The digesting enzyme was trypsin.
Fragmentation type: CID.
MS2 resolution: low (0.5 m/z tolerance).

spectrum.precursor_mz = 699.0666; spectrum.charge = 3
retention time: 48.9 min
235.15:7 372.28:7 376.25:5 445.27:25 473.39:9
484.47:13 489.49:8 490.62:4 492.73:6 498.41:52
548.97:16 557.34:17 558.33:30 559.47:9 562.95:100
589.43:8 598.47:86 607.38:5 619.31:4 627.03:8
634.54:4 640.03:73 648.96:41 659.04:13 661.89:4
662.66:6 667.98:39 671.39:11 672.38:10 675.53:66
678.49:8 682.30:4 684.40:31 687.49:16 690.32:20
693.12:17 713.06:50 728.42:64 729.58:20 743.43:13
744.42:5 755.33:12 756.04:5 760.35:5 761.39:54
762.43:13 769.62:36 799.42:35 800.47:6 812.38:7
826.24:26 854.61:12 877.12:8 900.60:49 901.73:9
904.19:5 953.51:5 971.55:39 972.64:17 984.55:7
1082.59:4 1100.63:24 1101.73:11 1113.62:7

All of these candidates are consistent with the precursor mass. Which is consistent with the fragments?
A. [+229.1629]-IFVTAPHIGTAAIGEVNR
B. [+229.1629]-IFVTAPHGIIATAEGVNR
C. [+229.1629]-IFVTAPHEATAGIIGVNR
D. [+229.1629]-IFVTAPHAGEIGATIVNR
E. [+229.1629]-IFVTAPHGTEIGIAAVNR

Answer: C ([+229.1629]-IFVTAPHEATAGIIGVNR).

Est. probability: 0.99
Interpreted peaks: 445.27 [y4], 498.41 [b7++], 558.33 [y5], 559.47 [y5 isotope], 562.95 [b8++], 589.43 [b3], 598.47 [b9++], 619.31 [y12++], 640.03 [b10-H2O++], 648.96 [b10++], 659.04 [y13-H2O++], 667.98 [y13++], 671.39 [y6], 675.53 [b11-H2O++], 684.40 [b11++], 690.32 [b4], 693.12 [p-H2O+++], 713.06 [b12++], 728.42 [y7], 729.58 [y7 isotope], 743.43 [b5-H2O], 744.42 [b5-H2O isotope], 761.39 [b5], 762.43 [b5 isotope], 769.62 [b13++], 799.42 [y8], 800.47 [y8 isotope], 826.24 [b14++], 854.61 [b15++], 877.12 [y17++], 900.60 [y9], 901.73 [y9 isotope], 904.19 [b16++], 953.51 [y10-H2O], 971.55 [y10], 972.64 [y10 isotope], 1082.59 [y11-H2O], 1100.63 [y11], 1101.73 [y11 isotope]